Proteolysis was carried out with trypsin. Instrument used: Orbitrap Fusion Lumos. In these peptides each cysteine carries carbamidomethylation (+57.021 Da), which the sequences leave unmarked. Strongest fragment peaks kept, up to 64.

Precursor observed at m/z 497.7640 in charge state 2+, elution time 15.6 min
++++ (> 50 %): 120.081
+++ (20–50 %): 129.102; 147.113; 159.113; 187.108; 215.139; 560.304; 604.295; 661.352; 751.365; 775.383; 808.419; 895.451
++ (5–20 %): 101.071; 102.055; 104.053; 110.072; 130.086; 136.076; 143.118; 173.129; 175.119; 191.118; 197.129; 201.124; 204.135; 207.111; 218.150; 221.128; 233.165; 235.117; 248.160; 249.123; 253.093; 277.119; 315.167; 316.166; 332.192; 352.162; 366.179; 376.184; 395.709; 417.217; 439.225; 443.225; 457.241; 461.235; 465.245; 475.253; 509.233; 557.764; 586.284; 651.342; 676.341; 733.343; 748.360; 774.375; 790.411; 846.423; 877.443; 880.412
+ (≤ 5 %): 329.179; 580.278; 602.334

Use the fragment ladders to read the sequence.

The precursor ion at m/z 497.7640 carries charge 2+, so its neutral mass is 993.513 Da.

From the C-terminus, the y series, with water plus one proton (19.018) as its origin:
y1 147.113: +128.095 = K
y2 204.135: +57.022 = G
y3 332.192: +128.057 = Q
y4 461.235: +129.043 = E
y5 560.304: +99.069 = V
y6 661.352: +101.048 = T
y7 808.419: +147.067 = F
y8 895.451: +87.032 = S
From the final y ion to the whole peptide (MH+): 99.07 = V

Calculated mass 993.513 Da; matched peptide VSFTVEQGK.

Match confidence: confident, 99%
Annotated peaks: [(147.113, "y1"), (204.135, "y2"), (332.192, "y3"), (461.235, "y4"), (560.304, "y5"), (661.352, "y6"), (808.419, "y7"), (895.451, "y8"), (187.108, "b2"), (129.102, "y1-H2O"), (130.086, "y1-NH3"), (315.167, "y3-NH3"), (443.225, "y4-H2O"), (790.411, "y7-H2O"), (395.709, "y7-H2O^2"), (877.443, "y8-H2O"), (439.225, "y8-H2O^2"), (316.166, "b3-H2O"), (417.217, "b4-H2O"), (774.375, "b7-NH3"), (159.113, "a2"), (173.129, "int(TV-CO)"), (201.124, "int(TV)"), (221.128, "int(FT-CO)"), (249.123, "int(FT)"), (101.071, "imm. Q"), (102.055, "imm. E"), (120.081, "imm. F")]